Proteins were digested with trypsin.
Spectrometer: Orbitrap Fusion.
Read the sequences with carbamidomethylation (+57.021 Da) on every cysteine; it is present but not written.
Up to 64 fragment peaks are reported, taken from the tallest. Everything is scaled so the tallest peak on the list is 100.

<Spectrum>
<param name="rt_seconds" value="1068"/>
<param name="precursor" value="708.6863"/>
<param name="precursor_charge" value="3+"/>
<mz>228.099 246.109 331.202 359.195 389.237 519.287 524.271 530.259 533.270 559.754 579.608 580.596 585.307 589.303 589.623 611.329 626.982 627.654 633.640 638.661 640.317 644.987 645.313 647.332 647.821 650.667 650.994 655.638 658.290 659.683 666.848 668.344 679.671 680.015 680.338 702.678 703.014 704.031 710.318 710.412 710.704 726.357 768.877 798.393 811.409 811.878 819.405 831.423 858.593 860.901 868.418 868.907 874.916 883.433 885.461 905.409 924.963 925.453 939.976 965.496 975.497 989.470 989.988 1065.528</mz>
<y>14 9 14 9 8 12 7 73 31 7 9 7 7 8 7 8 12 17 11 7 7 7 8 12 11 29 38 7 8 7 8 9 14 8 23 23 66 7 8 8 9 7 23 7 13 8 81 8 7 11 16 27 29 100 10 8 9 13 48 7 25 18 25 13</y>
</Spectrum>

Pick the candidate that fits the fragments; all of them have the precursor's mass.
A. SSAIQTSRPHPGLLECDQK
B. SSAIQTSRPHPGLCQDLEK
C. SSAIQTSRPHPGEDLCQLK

Answer: B
Matched b and y ions stand at 14 for A, 16 for B and 13 for C.

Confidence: very strong, 99%
Identified fragments: y3 = 389.237 | y9²⁺ = 530.259 | y13²⁺ = 768.877 | y14²⁺ = 819.405 | y15²⁺ = 883.433 | y16²⁺ = 939.976 | y16³⁺ = 626.982 | y17²⁺ = 975.497 | y17³⁺ = 650.667 | y18³⁺ = 679.671 | b3 = 246.109 | b4 = 359.195 | b8 = 831.423 | b10 = 1065.528 | b10²⁺ = 533.270 | b13²⁺ = 666.848 | b16²⁺ = 868.418 | b17²⁺ = 924.963 | b18²⁺ = 989.470 | y15-NH3²⁺ = 874.916 | b3-H2O = 228.099 | b10-H2O²⁺ = 524.271 | precursor-H2O³⁺ = 702.678 | precursor-NH3³⁺ = 703.014